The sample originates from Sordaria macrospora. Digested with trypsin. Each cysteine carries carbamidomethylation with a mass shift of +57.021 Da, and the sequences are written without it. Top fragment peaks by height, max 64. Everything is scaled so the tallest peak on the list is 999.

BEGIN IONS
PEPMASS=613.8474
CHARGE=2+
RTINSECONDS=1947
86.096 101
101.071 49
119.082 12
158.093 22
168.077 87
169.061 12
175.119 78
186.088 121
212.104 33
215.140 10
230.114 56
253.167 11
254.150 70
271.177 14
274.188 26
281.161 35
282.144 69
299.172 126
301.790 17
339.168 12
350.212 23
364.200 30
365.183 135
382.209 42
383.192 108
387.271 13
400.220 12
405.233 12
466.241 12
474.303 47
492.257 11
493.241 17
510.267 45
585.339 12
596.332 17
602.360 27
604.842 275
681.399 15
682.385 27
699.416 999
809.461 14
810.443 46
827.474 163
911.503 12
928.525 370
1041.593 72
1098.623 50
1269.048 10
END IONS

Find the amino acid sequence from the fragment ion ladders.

Neutral precursor mass: 1225.680 Da, from m/z 613.8474 at charge 2+.

For the y series, read from the C-terminus and start from water plus a proton (19.018):
y1 175.119: +156.101 = R
y2 274.188: +99.069 = V
y3 387.271: +113.083 = L/I
y4 474.303: +87.032 = S
y5 602.360: +128.057 = Q
y6 699.416: +97.056 = P
y7 827.474: +128.058 = Q
y8 928.525: +101.051 = T
y9 1041.593: +113.068 = L/I
y10 1098.623: +57.030 = G
Step from the final y ion to the whole peptide (MH+): 128.06 = Q

Here is the b series, read from the N-terminus and starting from a proton (1.007):
b2 186.088: +185.081 = a gap consistent with A + N, or G + Q
b3 299.172: +113.084 = L/I
b4 400.220: +101.048 = T

We match the spectrum to QGITQPQSLVR, calculated mass 1225.678 Da. The masses do not tell L from I, so that choice is not read from the ladders.

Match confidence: 99%
Matched peaks: 86.10 imm(L/I), 101.07 a1+, 158.09 a2+, 168.08 b2-H2O+, 169.06 b2-NH3+, 175.12 y1+, 186.09 b2+, 212.10 internal TQ-H2O, 215.14 internal IT, 230.11 internal TQ, 271.18 a3+, 274.19 y2+, 281.16 b3-H2O+, 282.14 b3-NH3+, 299.17 b3+, 350.21 y6++, 382.21 b4-H2O+, 383.19 b4-NH3+, 387.27 y3+, 400.22 b4+, 405.23 y7-H2O++, 474.30 y4+, 510.27 b5-H2O+, 585.34 y5-NH3+, 602.36 y5+, 604.84 prec-H2O++, 681.40 y6-H2O+, 682.39 y6-NH3+, 699.42 y6+, 809.46 y7-H2O+, 810.44 y7-NH3+, 827.47 y7+, 911.50 y8-NH3+, 928.53 y8+, 1041.59 y9+, 1098.62 y10+